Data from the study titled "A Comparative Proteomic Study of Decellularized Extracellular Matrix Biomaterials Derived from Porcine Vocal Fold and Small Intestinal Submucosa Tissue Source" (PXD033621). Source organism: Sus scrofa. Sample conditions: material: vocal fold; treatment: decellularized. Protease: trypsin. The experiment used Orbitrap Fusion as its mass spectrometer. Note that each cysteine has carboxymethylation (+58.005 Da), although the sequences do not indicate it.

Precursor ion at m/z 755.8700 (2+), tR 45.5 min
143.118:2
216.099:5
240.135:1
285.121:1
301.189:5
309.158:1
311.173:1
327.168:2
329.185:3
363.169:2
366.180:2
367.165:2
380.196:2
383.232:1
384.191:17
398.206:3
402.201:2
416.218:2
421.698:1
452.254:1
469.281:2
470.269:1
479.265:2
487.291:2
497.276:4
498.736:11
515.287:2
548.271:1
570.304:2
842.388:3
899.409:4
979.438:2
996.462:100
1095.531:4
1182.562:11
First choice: unassigned
Observed mass: 1509.725 Da